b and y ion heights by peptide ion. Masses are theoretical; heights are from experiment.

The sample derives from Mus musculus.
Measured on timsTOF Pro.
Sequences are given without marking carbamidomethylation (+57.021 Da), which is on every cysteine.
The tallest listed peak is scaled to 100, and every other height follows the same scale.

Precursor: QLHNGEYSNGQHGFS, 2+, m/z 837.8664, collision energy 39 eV
632.279=100 [y(6)]
447.199=87 [y(4)]
996.417=83 [y(9)]
842.379=55 [b(7)]
679.316=44 [b(6)]
493.252=32 [b(4)]
746.322=25 [y(7)]
929.411=16 [b(8)]

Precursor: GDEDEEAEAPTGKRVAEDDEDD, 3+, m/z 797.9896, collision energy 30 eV
723.821=100 [y(13)++]
859.379=75 [y(16)++]
1072.448=70 [b(20)++]
675.210=68 [b(6)]
823.861=68 [y(15)++]
1063.417=68 [y(9)]
417.125=63 [b(4)]
302.098=58 [b(3)]
1045.935=56 [y(19)++]
746.247=52 [b(7)]
759.339=45 [y(14)++]
546.168=44 [b(5)]
875.290=44 [b(8)]
923.901=42 [y(17)++]
737.211=36 [y(6)]
946.327=35 [b(9)]
988.422=35 [y(18)++]
1007.927=30 [b(19)++]
808.248=28 [y(7)]
792.860=8 [b(15)++]

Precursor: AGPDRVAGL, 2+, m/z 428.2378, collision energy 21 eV
667.352=100 [b(7)]
630.357=79 [y(6)]
724.374=54 [b(8)]
727.410=54 [y(7)]
596.315=52 [b(6)]
784.431=42 [y(8)]
497.247=33 [b(5)]
359.229=27 [y(4)]
515.330=25 [y(5)]
341.146=22 [b(4)]